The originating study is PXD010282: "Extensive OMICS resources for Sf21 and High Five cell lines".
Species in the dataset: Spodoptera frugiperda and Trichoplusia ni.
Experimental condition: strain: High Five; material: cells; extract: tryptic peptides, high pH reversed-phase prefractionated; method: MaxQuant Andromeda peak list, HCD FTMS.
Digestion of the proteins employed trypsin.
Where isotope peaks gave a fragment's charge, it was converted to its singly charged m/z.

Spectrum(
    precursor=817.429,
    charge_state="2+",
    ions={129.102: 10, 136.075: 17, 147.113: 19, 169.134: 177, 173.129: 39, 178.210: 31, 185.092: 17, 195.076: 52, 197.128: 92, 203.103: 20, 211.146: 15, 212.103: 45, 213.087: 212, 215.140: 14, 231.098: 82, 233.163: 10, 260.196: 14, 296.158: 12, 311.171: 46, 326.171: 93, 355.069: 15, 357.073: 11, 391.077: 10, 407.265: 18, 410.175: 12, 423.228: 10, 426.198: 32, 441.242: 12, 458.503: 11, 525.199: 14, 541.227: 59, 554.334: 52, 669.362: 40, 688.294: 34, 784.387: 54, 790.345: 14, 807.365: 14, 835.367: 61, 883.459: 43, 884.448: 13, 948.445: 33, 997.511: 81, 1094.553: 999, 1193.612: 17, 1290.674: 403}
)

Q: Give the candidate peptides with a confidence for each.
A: {"ETIPVPNVDDFFIK": 0.99}

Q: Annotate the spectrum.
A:
y1-18 129.102
y1 147.113
int PV-28 169.134
int PV 197.128
a2 203.103
int IP 211.146
int PN 212.103
b2-18 213.087
int TI 215.140
b2 231.098
y2 260.196
int VPN 311.171
b3-18 326.171
y3 407.265
int DFF 410.175
b4-18 423.228
int PNVD 426.198
int DDFF 525.199
int PNVDD 541.227
y4 554.334
y5 669.362
int PNVDDF 688.294
y6 784.387
y7 883.459
y8 997.511
y9 1094.553
y10 1193.612
y11 1290.674

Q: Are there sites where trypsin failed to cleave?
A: It has none.

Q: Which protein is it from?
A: Uncharacterized protein LOC113494670 (LOC113494670, A0A7E5VKN0, Trichoplusia ni), residues 268 to 281.

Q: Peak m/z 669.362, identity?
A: What appears at m/z 669.362 is y5, namely the last 5 residues (DFFIK), charge 1+.